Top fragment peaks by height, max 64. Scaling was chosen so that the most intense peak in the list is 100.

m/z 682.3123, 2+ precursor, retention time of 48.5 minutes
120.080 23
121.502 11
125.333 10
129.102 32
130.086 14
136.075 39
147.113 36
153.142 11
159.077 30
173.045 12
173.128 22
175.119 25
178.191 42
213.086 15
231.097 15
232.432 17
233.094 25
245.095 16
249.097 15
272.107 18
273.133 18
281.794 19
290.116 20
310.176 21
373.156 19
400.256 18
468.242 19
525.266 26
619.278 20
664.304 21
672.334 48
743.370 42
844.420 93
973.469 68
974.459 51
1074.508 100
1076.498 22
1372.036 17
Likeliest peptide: TGMTETAFGSAYK
Estimated confidence: 99%
Mods: none; Elemental formula: C59H90N14O21S; Mass error: -1.8 ppm; Bond coverage: 10 of 12; Protein: Myosin-10 (MYH10, P35580); Location: 632-644; Organism: Homo sapiens; Peptide ends: one end was not made by the enzyme; Order not shown by the fragments: T1-G2, S10-A11
Fragment ions:
120.080 23 imm(F)
121.502 11 unknown
125.333 10 unknown
129.102 32 y1-H2O
130.086 14 y1-NH3
136.075 39 imm(Y)
147.113 36 y1
153.142 11 unknown
159.077 30 b2
173.045 12 unknown
173.128 22 unknown
175.119 25 unknown
178.191 42 unknown
213.086 15 TE-H2O internal
231.097 15 TE internal
232.432 17 unknown
233.094 25 MT internal
245.095 16 unknown
249.097 15 unknown
272.107 18 b3-H2O
273.133 18 unknown
281.794 19 unknown
290.116 20 b3
310.176 21 y2
373.156 19 b4-H2O
400.256 18 unknown
468.242 19 y4
525.266 26 y5
619.278 20 unknown
664.304 21 unknown
672.334 48 y6
743.370 42 y7
844.420 93 y8
973.469 68 y9
974.459 51 unknown
1074.508 100 y10
1076.498 22 unknown
1372.036 17 unknown

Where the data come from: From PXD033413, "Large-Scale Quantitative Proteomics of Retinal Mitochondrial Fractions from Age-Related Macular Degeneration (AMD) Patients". Origin (species): Homo sapiens. Sample details: material: retinal pigment epithelium, organelle-enriched fraction; clinical group: early AMD (Minnesota Grading System stage 2). The proteins were cleaved with trypsin. The mass spectrometer used for acquisition was Orbitrap Fusion Lumos.